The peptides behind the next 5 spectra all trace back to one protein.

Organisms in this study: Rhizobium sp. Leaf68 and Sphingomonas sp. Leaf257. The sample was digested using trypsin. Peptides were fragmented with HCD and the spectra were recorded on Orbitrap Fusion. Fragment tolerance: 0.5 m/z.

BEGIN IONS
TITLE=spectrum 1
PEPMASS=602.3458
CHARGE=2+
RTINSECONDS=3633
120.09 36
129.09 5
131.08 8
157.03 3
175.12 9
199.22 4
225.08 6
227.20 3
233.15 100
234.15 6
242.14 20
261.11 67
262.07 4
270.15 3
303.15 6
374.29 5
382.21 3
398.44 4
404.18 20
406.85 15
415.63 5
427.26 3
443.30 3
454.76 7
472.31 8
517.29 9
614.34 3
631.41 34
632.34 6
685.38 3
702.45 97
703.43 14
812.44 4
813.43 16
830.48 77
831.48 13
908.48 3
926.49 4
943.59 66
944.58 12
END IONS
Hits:
- FIIQANITQR [high]
Ions assigned:
mz,ion
175.12,y1 +R
303.15,y2 +Q
404.18,y3 +T
517.29,y4 +I
631.41,y5 +N
702.45,y6 +A
830.48,y7 +Q
943.59,y8 +I
472.31,y8^2+
261.11,b2 +FI
374.29,b3 +I
157.03,y1-H2O
614.34,y5-NH3
685.38,y6-NH3
812.44,y7-H2O
813.43,y7-NH3
406.85,y7-H2O^2+
926.49,y8-NH3
233.15,a2
632.34,y5 isotope
703.43,y6 isotope
831.48,y7 isotope
944.58,y8 isotope

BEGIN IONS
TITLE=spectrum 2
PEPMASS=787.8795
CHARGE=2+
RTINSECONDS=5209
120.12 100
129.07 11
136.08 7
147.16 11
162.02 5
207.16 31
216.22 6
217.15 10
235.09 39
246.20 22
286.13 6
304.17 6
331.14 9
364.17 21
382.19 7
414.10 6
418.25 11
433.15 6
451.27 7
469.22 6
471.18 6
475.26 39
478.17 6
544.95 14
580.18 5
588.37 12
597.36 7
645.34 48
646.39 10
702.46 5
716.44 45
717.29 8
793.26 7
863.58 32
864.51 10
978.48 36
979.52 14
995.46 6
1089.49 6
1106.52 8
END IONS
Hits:
- FSFSQDFAGLGGDVK [high]
Ions assigned:
mz,ion
147.16,y1 +K
246.20,y2 +V
418.25,y4 +GD
475.26,y5 +G
588.37,y6 +L
645.34,y7 +G
716.44,y8 +A
863.58,y9 +F
978.48,y10 +D
1106.52,y11 +Q
235.09,b2 +FS
382.19,b3 +F
469.22,b4 +S
129.07,y1-H2O
1089.49,y11-NH3
544.95,y11-H2O^2+
217.15,b2-H2O
364.17,b3-H2O
451.27,b4-H2O
580.18,b5-NH3
207.16,a2
646.39,y7 isotope
717.29,y8 isotope
864.51,y9 isotope
979.52,y10 isotope

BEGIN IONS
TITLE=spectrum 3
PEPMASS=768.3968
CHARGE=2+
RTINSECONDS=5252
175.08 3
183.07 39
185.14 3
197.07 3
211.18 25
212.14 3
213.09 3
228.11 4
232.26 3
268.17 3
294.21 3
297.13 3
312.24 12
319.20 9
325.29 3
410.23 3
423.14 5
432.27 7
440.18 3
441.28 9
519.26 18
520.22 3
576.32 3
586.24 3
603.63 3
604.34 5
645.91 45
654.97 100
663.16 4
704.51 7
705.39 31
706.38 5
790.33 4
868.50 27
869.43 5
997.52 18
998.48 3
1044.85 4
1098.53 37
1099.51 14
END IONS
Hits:
- AGVPLTEYWSLSGR [high]
Ions assigned:
mz,ion
175.08,y1 +R
232.26,y2 +G
319.20,y3 +S
432.27,y4 +L
519.26,y5 +S
705.39,y6 +W
868.50,y7 +Y
997.52,y8 +E
1098.53,y9 +T
654.97,y11^2+ +PL
704.51,y12^2+ +V
228.11,b3 +AGV
325.29,b4 +P
645.91,y11-H2O^2+
297.13,a4
410.23,a5
520.22,y5 isotope
706.38,y6 isotope
869.43,y7 isotope
998.48,y8 isotope
1099.51,y9 isotope

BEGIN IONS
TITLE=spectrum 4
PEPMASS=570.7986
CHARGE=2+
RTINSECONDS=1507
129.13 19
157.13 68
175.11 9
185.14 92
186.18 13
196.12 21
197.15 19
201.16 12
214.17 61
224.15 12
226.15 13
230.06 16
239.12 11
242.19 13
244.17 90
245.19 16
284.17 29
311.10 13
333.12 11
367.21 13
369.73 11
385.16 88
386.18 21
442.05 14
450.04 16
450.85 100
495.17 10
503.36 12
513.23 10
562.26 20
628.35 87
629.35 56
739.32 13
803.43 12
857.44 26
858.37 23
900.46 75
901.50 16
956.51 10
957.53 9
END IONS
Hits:
- ALVTQPGDDPK [high]
Ions assigned:
mz,ion
244.17,y2 +PK
628.35,y6
857.44,y8 +TQ
956.51,y9 +V
185.14,b2 +AL
284.17,b3 +V
385.16,b4 +T
129.13,y1-H2O
226.15,y2-H2O
739.32,y7-NH3
367.21,b4-H2O
157.13,a2
513.23,b5 or y5-H2O
386.18,b4 isotope

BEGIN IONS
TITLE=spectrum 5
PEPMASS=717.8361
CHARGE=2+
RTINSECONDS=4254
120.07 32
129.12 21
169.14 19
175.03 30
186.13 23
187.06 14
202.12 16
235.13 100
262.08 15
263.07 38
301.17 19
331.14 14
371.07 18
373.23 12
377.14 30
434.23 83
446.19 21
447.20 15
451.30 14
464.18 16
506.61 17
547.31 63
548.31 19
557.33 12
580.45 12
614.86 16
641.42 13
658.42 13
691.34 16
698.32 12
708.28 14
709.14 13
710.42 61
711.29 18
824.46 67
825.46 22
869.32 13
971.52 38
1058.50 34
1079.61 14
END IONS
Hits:
- DFNSFNYLGTTR [high]
Ions assigned:
mz,ion
175.03,y1 +R
434.23,y4 +GTT
547.31,y5 +L
710.42,y6 +Y
824.46,y7 +N
971.52,y8 +F
1058.50,y9 +S
263.07,b2 +DF
464.18,b4 +NS
446.19,b4-H2O
708.28,b6-NH3
235.13,a2
377.14,b3 or y3
120.07,immonium F
548.31,y5 isotope
711.29,y6 isotope
825.46,y7 isotope

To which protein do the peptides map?
Outer membrane protein assembly factor BamA (bamA, A0ABU5LVK4, Sphingomonas sanguinis).

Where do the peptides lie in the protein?
FIIQANITQR (463-472), DFNSFNYLGTTR (518-529), AGVPLTEYWSLSGR (544-557), FSFSQDFAGLGGDVK (620-634), ALVTQPGDDPK (890-900).

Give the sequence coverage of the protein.
That is 62 of 910 residues, so 7%.